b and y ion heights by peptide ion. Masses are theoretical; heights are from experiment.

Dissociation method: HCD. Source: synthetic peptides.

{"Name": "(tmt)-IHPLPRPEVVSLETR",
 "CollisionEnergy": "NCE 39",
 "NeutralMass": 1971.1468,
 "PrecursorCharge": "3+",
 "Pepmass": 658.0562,
 "peak_list": {"175.1190": [33, "y1"], "240.6602": [4, "b2^2"], "276.1666": [100, "y2"], "289.1866": [3, "b3^2"], "343.2543": [52, "b1"], "345.7286": [4, "b4^2"], "405.2092": [2, "y3"], "472.3056": [13, "b6^2"], "480.3132": [58, "b2"], "515.2824": [4, "y9^2"], "518.2933": [3, "y4"], "577.3660": [6, "b3"], "585.3533": [9, "b8^2"], "605.3253": [8, "y5"], "634.8875": [4, "b9^2"], "641.8593": [9, "y11^2"], "684.4217": [6, "b10^2"], "690.4500": [17, "b4"], "698.4014": [3, "y12^2"], "704.3937": [9, "y6"], "727.9377": [18, "b11^2"], "746.9277": [42, "y13^2"], "784.4797": [9, "b12^2"], "803.4622": [11, "y7"], "815.4572": [28, "y14^2"], "849.0010": [22, "b13^2"], "899.5248": [5, "b14^2"], "932.5048": [2, "y8"], "1029.5575": [28, "y9"]}}

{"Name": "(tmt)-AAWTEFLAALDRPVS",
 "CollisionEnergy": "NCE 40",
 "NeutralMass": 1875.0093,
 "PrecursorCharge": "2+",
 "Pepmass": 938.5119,
 "peak_list": {"205.1183": [3, "y2"], "301.2073": [100, "b1"], "302.1711": [23, "y3"], "372.2444": [94, "b2"], "458.2722": [85, "y4"], "558.3237": [34, "b3"], "573.2991": [6, "y5"], "659.3714": [21, "b4"], "686.3832": [6, "y6"], "757.4203": [9, "y7"], "787.9301": [8, "b12^2"], "788.4140": [65, "b5"], "828.4574": [11, "y8"], "836.4564": [1, "b13^2"], "935.4824": [39, "b6"], "941.5414": [9, "y9"], "1048.5665": [19, "b7"], "1088.6099": [14, "y10"], "1119.6036": [16, "b8"], "1190.6407": [8, "b9"], "1217.6525": [8, "y11"], "1318.7002": [11, "y12"], "1418.7517": [4, "b11"], "1504.7794": [6, "y13"], "1575.8165": [4, "y14"]}}

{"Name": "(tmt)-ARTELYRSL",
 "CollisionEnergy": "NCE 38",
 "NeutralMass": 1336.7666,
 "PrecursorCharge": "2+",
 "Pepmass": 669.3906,
 "peak_list": {"132.1019": [9, "y1"], "219.1339": [22, "y2"], "301.2073": [14, "b1"], "344.2030": [17, "b4^2"], "375.2350": [10, "y3"], "400.7450": [8, "b5^2"], "457.3084": [15, "b2"], "482.2767": [10, "b6^2"], "519.2905": [3, "y8^2"], "538.2984": [24, "y4"], "558.3561": [5, "b3"], "560.3273": [100, "b7^2"], "603.8433": [48, "b8^2"], "651.3824": [44, "y5"], "687.3987": [31, "b4"], "780.4250": [10, "y6"], "800.4828": [9, "b5"], "881.4727": [22, "y7"], "963.5461": [13, "b6"]}}

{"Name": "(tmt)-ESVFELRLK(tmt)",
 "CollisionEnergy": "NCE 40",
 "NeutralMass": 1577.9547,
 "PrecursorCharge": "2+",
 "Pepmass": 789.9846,
 "peak_list": {"359.2128": [94, "b1"], "376.2757": [96, "y1"], "379.7761": [17, "y4^2"], "446.2448": [90, "b2"], "489.3598": [62, "y2"], "517.8316": [5, "y6^2"], "545.3132": [69, "b3"], "545.8083": [24, "b7^2"], "610.8818": [20, "y8^2"], "645.4609": [13, "y3"], "692.3817": [54, "b4"], "758.5450": [100, "y4"], "821.4243": [84, "b5"], "887.5876": [12, "y5"], "934.5083": [33, "b6"], "1034.6560": [26, "y6"], "1090.6094": [15, "b7"], "1133.7244": [15, "y7"], "1220.7565": [47, "y8"]}}

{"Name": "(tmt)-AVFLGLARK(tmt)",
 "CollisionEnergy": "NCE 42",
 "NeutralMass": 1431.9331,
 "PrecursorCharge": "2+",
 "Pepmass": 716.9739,
 "peak_list": {"301.2073": [79, "b1"], "376.2757": [71, "y1"], "400.2757": [54, "b2"], "517.3396": [1, "y7^2"], "529.3396": [5, "b8^2"], "532.3768": [3, "y2"], "547.3442": [39, "b3"], "566.8738": [1, "y8^2"], "603.4139": [5, "y3"], "660.4282": [16, "b4"], "717.4497": [100, "b5"], "773.5195": [12, "y5"], "886.6036": [10, "y6"], "1033.6720": [14, "y7"], "1057.6720": [3, "b8"], "1132.7404": [11, "y8"]}}

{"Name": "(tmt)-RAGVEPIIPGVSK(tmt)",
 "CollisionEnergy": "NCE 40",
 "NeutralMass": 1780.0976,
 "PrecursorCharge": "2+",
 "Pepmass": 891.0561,
 "peak_list": {"376.2757": [62, "y1"], "386.2713": [22, "b1"], "420.2505": [7, "b6^2"], "463.3078": [31, "y2"], "476.7925": [8, "b7^2"], "514.3299": [8, "b3"], "533.3345": [5, "b8^2"], "562.3762": [5, "y3"], "613.3983": [9, "b4"], "619.3976": [8, "y4"], "716.4504": [100, "y5"], "742.4409": [44, "b5"], "829.5345": [11, "y6"], "952.5778": [15, "b7"], "1039.6713": [15, "y8"], "1065.6617": [7, "b8"]}}

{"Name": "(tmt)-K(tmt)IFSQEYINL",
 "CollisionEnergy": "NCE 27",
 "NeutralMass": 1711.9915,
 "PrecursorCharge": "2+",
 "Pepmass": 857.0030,
 "peak_list": {"246.1448": [10, "y2"], "359.2289": [4, "y3"], "522.2922": [1, "y4"], "531.8392": [4, "b5^2"], "587.4281": [3, "b1"], "596.3605": [22, "b6^2"], "677.8922": [70, "b7^2"], "700.5121": [2, "b2"], "734.4342": [100, "b8^2"], "791.4557": [61, "b9^2"], "934.6126": [1, "b4"], "1062.6711": [2, "b5"], "1191.7137": [4, "b6"], "1354.7771": [5, "b7"], "1467.8612": [4, "b8"]}}

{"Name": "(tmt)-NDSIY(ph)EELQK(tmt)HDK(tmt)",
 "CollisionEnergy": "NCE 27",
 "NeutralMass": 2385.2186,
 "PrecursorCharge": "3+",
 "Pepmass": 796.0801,
 "peak_list": {"344.2131": [16, "b1"], "376.2757": [100, "y1"], "459.2401": [85, "b2"], "491.3027": [16, "y2"], "493.3134": [21, "y4^2"], "546.2721": [7, "b3"], "557.3427": [22, "y5^2"], "613.8847": [46, "y6^2"], "628.3616": [21, "y3"], "659.3562": [9, "b4"], "678.4060": [19, "y7^2"], "742.9273": [7, "y8^2"], "864.4421": [6, "y9^2"], "879.9394": [21, "b10^2"], "902.3858": [2, "b5"], "920.9841": [6, "y10^2"], "948.4689": [10, "b11^2"], "964.5002": [46, "y11^2"], "1005.9824": [51, "b12^2"], "1031.4285": [5, "b6"], "1160.4711": [6, "b7"]}}

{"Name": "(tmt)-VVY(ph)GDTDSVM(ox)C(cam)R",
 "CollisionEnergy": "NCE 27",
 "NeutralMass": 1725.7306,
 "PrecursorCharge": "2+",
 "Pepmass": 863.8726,
 "peak_list": {"175.1190": [16, "y1"], "329.2386": [73, "b1"], "335.1496": [9, "y2"], "428.3070": [28, "b2"], "482.1850": [8, "y3"], "668.2855": [100, "y5"], "671.3367": [10, "b3"], "843.3851": [85, "b5"], "884.3600": [64, "y7"], "1056.4084": [8, "y9"], "1059.4597": [88, "b7"], "1146.4917": [8, "b8"], "1245.5602": [6, "b9"], "1299.4381": [8, "y10"], "1392.5956": [5, "b10"], "1398.5066": [32, "y11"]}}

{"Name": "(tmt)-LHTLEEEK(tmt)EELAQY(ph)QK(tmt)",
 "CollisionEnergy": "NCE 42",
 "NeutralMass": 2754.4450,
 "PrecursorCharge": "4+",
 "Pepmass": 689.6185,
 "peak_list": {"240.6602": [15, "b2^2"], "291.1841": [31, "b3^2"], "343.2543": [27, "b1"], "347.7261": [6, "b4^2"], "376.2757": [100, "y1"], "412.2474": [14, "b5^2"], "438.2149": [2, "y4^2"], "476.7687": [9, "b6^2"], "480.3132": [26, "b2"], "504.3343": [35, "y2"], "523.2959": [14, "b9^3"], "541.2900": [4, "b7^2"], "566.3101": [8, "b10^3"], "581.3608": [15, "b3"], "694.4449": [6, "b4"], "719.9189": [5, "b8^2"], "747.3640": [24, "y3"], "784.4402": [12, "b9^2"], "823.4875": [5, "b5"], "848.9615": [30, "b10^2"], "875.4225": [4, "y4"], "905.5035": [10, "b11^2"], "941.0221": [4, "b12^2"], "946.4597": [6, "y5"], "952.5301": [4, "b6"]}}

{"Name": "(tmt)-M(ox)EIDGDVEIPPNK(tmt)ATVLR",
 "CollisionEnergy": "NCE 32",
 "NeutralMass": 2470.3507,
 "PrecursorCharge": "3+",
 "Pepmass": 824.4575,
 "peak_list": {"175.1190": [16, "y1"], "506.2482": [3, "b2"], "564.3585": [3, "y8^2"], "612.8849": [100, "y9^2"], "619.3323": [6, "b3"], "669.4269": [19, "y10^2"], "733.9482": [3, "y11^2"], "734.3592": [6, "b4"], "783.4825": [28, "y12^2"], "869.5067": [12, "y14^2"], "906.4076": [22, "b6"], "927.0201": [3, "y15^2"], "983.5622": [6, "y16^2"], "1005.4760": [9, "b7"], "1048.0835": [6, "y17^2"], "1127.7098": [19, "y8"], "1134.5187": [25, "b8"], "1149.1268": [6, "b17^2"], "1224.7626": [62, "y9"], "1247.6027": [12, "b9"]}}